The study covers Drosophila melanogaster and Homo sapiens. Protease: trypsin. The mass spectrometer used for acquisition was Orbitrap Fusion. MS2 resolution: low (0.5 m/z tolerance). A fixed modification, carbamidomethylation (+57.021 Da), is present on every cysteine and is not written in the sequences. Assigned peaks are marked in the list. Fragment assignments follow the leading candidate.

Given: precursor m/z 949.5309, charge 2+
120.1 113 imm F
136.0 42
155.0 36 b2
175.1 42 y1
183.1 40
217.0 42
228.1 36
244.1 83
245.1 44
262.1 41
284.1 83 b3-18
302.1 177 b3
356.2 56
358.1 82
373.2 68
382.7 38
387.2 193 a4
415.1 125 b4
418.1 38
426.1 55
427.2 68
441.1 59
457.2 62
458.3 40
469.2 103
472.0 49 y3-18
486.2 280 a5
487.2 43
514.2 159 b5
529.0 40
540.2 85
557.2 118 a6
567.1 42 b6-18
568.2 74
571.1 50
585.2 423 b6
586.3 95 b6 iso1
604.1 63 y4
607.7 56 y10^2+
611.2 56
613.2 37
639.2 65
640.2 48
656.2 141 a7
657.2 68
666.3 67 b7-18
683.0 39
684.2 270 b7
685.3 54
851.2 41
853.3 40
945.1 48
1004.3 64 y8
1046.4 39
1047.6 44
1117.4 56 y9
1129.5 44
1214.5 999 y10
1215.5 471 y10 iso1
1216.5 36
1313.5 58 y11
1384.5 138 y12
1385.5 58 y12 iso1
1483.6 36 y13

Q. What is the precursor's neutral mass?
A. In daltons, 1897.047, from (m/z − 1.00728) × 2.

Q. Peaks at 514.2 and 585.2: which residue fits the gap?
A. The residue matching the gap of 71.0 is alanine (A), residue mass 71.0.

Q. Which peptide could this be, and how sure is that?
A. {"GPFLVAVPLSTLVNWER": "confident"}

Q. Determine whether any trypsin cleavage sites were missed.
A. No site was missed.

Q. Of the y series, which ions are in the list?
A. y1, y4, y8, y9, y10, y11, y12 and y13.